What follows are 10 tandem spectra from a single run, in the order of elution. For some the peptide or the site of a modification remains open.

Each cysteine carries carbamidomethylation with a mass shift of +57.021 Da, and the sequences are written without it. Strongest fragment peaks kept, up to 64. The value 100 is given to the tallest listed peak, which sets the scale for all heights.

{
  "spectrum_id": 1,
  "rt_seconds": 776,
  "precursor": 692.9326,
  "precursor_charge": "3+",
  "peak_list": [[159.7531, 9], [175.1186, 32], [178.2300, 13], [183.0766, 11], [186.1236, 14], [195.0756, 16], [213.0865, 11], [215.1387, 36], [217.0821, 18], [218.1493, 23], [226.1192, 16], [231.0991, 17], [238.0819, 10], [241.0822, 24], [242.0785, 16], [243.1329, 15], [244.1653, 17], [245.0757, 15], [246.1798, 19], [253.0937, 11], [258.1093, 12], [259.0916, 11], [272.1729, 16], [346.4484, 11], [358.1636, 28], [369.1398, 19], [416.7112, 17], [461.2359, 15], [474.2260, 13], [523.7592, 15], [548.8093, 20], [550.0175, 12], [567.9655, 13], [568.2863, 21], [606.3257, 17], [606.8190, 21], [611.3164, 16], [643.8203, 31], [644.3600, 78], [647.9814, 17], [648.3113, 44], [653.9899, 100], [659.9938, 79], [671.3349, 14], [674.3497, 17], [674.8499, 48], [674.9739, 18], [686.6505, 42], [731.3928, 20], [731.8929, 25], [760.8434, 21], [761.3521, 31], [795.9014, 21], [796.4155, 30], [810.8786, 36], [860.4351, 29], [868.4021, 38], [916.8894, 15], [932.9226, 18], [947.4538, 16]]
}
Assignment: GTGDCS[Phospho]DEEVDGKADGADAK
Posterior probability: 50%
Next best: GT[Phospho]GDCSDEEVDGKADGADAK (prob. 35%)
Fragment matches, taking the likeliest candidate: y2 218.1493, y9++ 416.7112, y5 461.2359, y11++ 523.7592, y10++ 474.2260

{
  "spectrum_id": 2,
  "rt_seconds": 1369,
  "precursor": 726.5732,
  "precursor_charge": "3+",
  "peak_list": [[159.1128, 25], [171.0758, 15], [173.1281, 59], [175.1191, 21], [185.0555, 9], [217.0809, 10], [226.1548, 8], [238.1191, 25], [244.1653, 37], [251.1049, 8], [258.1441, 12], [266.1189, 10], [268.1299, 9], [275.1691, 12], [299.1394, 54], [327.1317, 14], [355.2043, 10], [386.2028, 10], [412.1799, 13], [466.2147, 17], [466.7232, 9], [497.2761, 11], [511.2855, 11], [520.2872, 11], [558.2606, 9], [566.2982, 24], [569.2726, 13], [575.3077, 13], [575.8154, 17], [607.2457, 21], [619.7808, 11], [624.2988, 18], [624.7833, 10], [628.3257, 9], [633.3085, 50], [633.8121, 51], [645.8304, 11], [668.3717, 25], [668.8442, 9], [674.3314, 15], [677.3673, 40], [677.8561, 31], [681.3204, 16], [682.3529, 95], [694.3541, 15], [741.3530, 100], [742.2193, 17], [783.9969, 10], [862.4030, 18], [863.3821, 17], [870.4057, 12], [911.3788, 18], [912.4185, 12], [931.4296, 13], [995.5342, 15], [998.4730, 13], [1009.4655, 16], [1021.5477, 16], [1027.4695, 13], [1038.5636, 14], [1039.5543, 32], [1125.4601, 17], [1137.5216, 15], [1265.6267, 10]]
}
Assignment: S[Phospho]LDSDES[Phospho]EDEDDDYQQK
Posterior probability: 45%
Next best: S[Phospho]LDS[Phospho]DESEDEDDDYQQK (prob. 30%); SLDS[Phospho]DES[Phospho]EDEDDDYQQK (prob. 15%)
Fragment matches, taking the likeliest candidate: y4 566.2982, y7 911.3788, y5 681.3204, y2-NH3 258.1441, y2 275.1691, y3-NH3 386.2028

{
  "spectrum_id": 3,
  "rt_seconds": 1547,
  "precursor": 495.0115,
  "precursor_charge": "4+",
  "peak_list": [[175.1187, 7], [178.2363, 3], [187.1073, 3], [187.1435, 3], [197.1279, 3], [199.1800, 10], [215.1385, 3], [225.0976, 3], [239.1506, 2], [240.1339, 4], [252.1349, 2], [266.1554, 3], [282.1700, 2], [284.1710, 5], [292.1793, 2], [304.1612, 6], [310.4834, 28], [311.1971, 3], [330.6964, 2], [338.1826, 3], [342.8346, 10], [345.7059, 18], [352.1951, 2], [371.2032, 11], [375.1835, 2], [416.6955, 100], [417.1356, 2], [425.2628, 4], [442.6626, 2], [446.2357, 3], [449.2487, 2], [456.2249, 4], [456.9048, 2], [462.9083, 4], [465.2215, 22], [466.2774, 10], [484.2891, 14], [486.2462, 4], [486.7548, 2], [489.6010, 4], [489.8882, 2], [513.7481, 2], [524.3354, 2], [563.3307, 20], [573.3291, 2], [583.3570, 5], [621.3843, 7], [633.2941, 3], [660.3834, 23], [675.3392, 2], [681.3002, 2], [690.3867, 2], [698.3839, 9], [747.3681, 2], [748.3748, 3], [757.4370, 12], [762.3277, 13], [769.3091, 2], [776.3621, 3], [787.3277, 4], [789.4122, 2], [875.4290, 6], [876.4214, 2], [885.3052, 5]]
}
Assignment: RRSPS[Phospho]PAPPPPPPPPPPR
Posterior probability: 65%
Next best: RRS[Phospho]PSPAPPPPPPPPPPR (prob. 35%)
Fragment matches, taking the likeliest candidate: b7++ 416.6955, b8+++ 310.4834, y6 660.3834, b8++ 465.2215, y5 563.3307, y7 757.4370, y4 466.2774, b9+++ 342.8346, y1 175.1187, b10+++ 375.1835, y11++ 573.3291, b14-H2O++ 747.3681, y6++ 330.6964, b9++ 513.7481, y4-NH3 449.2487, y5++ 282.1700, y3-NH3 352.1951

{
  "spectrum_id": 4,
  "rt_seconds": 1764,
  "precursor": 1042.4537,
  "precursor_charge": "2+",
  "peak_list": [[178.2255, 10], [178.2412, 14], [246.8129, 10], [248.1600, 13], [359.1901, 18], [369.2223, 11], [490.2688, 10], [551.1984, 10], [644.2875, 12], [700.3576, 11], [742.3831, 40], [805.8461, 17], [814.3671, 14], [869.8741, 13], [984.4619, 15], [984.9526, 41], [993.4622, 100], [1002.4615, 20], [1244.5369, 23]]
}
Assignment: IMGFHRPGSGS[Phospho]EEENQTK
Posterior probability: 45%
Next best: IMGFHRPGS[Phospho]GSEEENQTK (prob. 45%)
Fragment matches, taking the likeliest candidate: prec-H3PO4++ 993.4622, b6 742.3831, y12-H3PO4 1244.5369, y3-NH3 359.1901, b15-H3PO4++ 805.8461, y2 248.1600, b16-H3PO4++ 869.8741, y4 490.2688, y9++ 551.1984

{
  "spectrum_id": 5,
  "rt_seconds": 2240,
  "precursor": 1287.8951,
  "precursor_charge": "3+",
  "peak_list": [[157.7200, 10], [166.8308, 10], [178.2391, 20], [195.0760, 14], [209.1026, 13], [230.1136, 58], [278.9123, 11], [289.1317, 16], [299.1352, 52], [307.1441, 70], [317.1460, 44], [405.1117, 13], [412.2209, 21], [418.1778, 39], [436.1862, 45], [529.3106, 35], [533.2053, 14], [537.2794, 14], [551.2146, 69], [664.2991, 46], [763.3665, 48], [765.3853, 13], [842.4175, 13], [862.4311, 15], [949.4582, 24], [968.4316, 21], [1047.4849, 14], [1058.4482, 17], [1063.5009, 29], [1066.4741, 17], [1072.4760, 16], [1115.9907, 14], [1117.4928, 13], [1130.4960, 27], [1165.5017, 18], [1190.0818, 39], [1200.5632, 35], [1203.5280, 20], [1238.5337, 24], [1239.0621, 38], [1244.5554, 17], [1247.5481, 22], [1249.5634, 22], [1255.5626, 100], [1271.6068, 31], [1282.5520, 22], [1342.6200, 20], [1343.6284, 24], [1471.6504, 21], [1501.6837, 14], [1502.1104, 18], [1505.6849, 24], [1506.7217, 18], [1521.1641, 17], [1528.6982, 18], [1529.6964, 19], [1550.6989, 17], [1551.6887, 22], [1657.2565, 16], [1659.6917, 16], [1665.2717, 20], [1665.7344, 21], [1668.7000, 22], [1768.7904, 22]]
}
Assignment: TQSIYDDKNHRESNS[Phospho]NQCVYAAHNSVVIDECK
Posterior probability: 50%
Next best: TQSIYDDKNHRES[Phospho]NSNQCVYAAHNSVVIDECK (prob. 50%)
Fragment matches, taking the likeliest candidate: y2 307.1441, y4 551.2146, b2 230.1136, b3-H2O 299.1352, y6 763.3665, y5 664.2991, y3 436.1862, b3 317.1460, y3-H2O 418.1778, y10 1200.5632, y11 1271.6068, y9 1063.5009, y13 1505.6849, y12 isotope 1343.6284, y8 949.4582, b22-H3PO4++ 1282.5520, b4-H2O 412.2209, y21-H3PO4++ 1203.5280, y12 1342.6200, y26-H3PO4++ 1528.6982, b27-H3PO4++ 1550.6989, y2-H2O 289.1317, y7 862.4311, y4-H2O 533.2053, b9-H2O 1047.4849, internal-AH 209.1026

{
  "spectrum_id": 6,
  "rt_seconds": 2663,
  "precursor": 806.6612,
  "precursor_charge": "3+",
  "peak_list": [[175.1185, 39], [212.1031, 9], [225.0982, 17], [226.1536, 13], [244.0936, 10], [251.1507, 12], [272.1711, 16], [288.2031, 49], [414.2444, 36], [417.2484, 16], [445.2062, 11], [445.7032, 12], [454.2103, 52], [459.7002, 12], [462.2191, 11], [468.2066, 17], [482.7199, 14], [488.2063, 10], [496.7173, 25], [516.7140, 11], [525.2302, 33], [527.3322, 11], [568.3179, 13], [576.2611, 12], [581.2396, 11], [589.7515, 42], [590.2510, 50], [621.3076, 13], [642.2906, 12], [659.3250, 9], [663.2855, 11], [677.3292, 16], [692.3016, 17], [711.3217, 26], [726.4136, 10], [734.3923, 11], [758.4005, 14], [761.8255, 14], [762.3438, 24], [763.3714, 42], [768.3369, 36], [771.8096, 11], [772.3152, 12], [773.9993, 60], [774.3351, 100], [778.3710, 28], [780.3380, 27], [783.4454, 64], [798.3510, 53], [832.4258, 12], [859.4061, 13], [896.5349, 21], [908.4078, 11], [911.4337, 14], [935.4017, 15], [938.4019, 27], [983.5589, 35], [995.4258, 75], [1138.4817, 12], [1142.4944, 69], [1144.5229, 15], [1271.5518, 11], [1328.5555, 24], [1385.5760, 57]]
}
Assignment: NQRNES[Phospho]SHGGEFGCTMEELR
Posterior probability: 80%
Next best: NQRNESS[Phospho]HGGEFGCTMEELR (prob. 20%)
Fragment matches, taking the likeliest candidate: prec-H3PO4+++ isotope 774.3351, y8 995.4258, y9 1142.4944, prec-H3PO4+++ 773.9993, y12 1385.5760, b7-H3PO4 798.3510, b11-H3PO4++ isotope 590.2510, y2 288.2031, b11-H3PO4++ 589.7515, y1 175.1185, b10-H3PO4++ 525.2302, y6 778.3710, y7 938.4019, b6-H3PO4 711.3217, b9-H3PO4++ 496.7173, y11 1328.5555, b2-H2O 225.0982, b8-H3PO4++ 468.2066, y3 417.2484, y5 677.3292, b8-H3PO4 935.4017, y13++ 761.8255, b5 642.2906, b14-H3PO4++ isotope 772.3152, y10 1271.5518, b12-H3PO4++ 663.2855, b14-H3PO4++ 771.8096, internal-NE 244.0936, y5-H2O 659.3250

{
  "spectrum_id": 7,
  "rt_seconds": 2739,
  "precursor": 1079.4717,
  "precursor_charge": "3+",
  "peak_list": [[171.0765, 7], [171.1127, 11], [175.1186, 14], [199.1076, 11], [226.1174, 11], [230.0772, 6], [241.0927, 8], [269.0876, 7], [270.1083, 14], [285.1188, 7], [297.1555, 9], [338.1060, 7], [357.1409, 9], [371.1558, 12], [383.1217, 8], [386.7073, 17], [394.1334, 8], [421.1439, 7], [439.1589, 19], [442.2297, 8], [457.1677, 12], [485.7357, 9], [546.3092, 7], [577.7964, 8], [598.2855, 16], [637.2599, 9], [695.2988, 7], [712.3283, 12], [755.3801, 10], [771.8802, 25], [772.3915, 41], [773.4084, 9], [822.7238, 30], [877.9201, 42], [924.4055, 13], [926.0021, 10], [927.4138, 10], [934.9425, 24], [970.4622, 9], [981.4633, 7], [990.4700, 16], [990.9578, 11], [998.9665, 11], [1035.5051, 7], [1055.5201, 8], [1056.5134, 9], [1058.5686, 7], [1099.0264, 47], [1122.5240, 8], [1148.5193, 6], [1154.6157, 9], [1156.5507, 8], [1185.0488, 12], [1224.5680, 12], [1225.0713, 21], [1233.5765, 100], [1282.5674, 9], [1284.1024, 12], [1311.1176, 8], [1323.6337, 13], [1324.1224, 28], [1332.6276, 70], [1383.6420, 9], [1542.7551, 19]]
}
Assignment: GDGGSTPTPGDSLQNPDTASEALS[Phospho]EPESQRR
Posterior probability: 90%
Next best: GDGGSTPTPGDSLQNPDTAS[Phospho]EALSEPESQRR (prob. 5%)
Calculated mass: 3235.3903 Da; Intensity explained: 58%; Bond coverage: 5 of 30
Fragment matches, taking the likeliest candidate: y23-H3PO4++ 1233.5765, y25-H3PO4++ 1332.6276, y20-H3PO4++ 1099.0264, y16-H3PO4++ 877.9201, y14-H3PO4++ 771.8802, y17-H3PO4++ 934.9425, y14-H3PO4 1542.7551, y6++ 386.7073, internal-PGDSLQ 598.2855, internal-PGD 270.1083, y1 175.1186, y22-H3PO4++ 1185.0488, y24-H3PO4++ 1284.1024, internal-TPGD 371.1558, b6-H2O 457.1677, internal-TP-CO 171.1127, y18-H3PO4++ 998.9665, internal-TP 199.1076, y6-NH3 755.3801, y8-H3PO4++ 485.7357, y23++ 1282.5674, y8-H3PO4 970.4622, internal-PGDS 357.1409, y21-H3PO4++ 1156.5507, y19-H3PO4++ 1055.5201, y10-H3PO4++ 577.7964, y4 546.3092, b4-H2O 269.0876, b3 230.0772

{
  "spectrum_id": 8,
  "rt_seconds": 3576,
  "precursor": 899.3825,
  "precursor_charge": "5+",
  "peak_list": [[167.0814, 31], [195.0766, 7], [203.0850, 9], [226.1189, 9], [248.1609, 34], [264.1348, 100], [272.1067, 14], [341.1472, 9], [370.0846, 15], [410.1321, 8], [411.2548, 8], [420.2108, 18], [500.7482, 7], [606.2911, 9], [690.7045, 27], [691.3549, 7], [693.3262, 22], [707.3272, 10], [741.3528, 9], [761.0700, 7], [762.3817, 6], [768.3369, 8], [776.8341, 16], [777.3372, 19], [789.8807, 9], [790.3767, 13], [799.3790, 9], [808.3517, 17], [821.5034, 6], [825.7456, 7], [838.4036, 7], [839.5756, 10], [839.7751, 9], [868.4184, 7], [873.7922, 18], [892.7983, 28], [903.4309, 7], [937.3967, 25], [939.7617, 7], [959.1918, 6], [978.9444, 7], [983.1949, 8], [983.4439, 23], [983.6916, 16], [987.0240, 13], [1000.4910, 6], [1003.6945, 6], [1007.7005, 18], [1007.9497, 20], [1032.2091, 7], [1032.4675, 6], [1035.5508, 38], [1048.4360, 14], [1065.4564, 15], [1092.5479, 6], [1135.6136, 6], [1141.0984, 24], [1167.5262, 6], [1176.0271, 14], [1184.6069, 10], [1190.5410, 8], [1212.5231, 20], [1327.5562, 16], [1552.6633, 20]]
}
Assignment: MAS[Phospho]PPPSGPPSAAHTPFHQS[Phospho]PVEEKSEPQDFQEDSWGDTK
Posterior probability: 45%
Next best: MAS[Phospho]PPPSGPPSAAHT[Phospho]PFHQSPVEEKSEPQDFQEDSWGDTK (prob. 25%); MAS[Phospho]PPPSGPPS[Phospho]AAHTPFHQSPVEEKSEPQDFQEDSWGDTK (prob. 10%)
Fragment matches, taking the likeliest candidate: y2 248.1609, y8 937.3967, y6 693.3262, y13 1552.6633, y10 1212.5231, y13++ isotope 777.3372, y4 420.2108, y7 808.3517, y11 1327.5562, y13++ 776.8341, b3 370.0846, y9 1065.4564, y20++ 1176.0271, y9-NH3 1048.4360, b3-H3PO4 272.1067, b8-H3PO4 707.3272, y5 606.2911, internal-PQD 341.1472, b2 203.0850

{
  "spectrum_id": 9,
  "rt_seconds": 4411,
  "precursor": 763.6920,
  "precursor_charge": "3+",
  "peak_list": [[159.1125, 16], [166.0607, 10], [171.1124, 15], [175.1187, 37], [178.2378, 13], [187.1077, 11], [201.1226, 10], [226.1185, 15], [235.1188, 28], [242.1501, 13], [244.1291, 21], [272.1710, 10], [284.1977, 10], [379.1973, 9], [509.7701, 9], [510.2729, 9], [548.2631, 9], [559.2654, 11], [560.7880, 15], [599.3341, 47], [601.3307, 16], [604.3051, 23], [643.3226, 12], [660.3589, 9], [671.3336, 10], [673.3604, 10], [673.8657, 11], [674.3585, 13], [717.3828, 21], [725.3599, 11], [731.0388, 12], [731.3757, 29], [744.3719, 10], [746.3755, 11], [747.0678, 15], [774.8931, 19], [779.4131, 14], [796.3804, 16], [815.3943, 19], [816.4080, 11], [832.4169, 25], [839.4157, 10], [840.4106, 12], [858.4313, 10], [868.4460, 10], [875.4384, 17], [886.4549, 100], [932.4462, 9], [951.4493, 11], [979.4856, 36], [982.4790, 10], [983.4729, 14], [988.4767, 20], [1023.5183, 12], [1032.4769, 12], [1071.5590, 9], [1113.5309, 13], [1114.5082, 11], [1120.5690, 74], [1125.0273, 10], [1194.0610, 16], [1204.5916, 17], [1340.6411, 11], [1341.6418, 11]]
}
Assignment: RGTGGVDTAATGS[Phospho]VFDISNLDR
Posterior probability: 65%
Next best: RGTGGVDTAAT[Phospho]GSVFDISNLDR (prob. 35%)
Fragment matches, taking the likeliest candidate: b10 886.4549, y1 175.1187, y8 979.4856, prec-H3PO4+++ isotope 731.3757, y7 832.4169, y5 604.3051, internal-TAA 244.1291, y6 717.3828, y15-H3PO4++ 774.8931, b9 815.3943, y11-H3PO4 1204.5916, internal-TAA-H2O 226.1185, b13-H3PO4 1113.5309, prec-H3PO4+++ 731.0388, b7 643.3226, b8 744.3719, b6-H2O 510.2729

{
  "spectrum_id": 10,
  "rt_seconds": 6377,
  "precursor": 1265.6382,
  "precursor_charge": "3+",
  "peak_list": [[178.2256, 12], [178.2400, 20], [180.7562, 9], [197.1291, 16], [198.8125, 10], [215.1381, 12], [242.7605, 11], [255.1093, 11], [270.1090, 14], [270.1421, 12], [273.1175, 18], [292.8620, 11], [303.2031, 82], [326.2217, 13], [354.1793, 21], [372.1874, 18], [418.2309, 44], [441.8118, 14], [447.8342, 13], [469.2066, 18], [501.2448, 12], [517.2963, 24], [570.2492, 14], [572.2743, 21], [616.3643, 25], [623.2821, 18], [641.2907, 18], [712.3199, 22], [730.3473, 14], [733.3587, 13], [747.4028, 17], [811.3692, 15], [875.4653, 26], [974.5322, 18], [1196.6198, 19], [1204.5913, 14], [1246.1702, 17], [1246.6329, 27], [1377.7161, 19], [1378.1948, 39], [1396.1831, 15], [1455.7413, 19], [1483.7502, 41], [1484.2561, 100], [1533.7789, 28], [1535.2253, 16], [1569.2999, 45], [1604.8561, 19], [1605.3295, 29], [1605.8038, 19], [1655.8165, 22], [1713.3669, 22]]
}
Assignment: GTGGVDTAAVGGVFDVSNADRLGFSEVELVQMVVDGVK
Posterior probability: 90%
Calculated mass: 3793.8833 Da; Intensity explained: 52%; Bond coverage: 14 of 37
Fragment matches: y28++ isotope 1484.2561, y3 303.2031, y4 418.2309, y28++ 1483.7502, y37+++ 1246.6329, y8 875.4653, y6 616.3643, y5 517.2963, b9-H2O 712.3199, b5-H2O 354.1793, y22++ 1196.6198, y9 974.5322, b5 372.1874, b4 273.1175, b6-H2O 469.2066, b8-H2O 641.2907, y23++ 1246.1702, y7 747.4028, b9 730.3473, b7-H2O 570.2492, b4-H2O 255.1093

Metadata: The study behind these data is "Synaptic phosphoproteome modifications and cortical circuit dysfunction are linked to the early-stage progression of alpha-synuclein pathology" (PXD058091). Sample species: Mus musculus. Experimental condition: strain: C57; material: sensorimotor cortex homogenate; treatment: monomeric alpha-synuclein (control); time: 3 months post-injection; extract: phosphopeptide enrichment (PolyMAC). Digested with trypsin. Instrument: Orbitrap Fusion Lumos, HCD.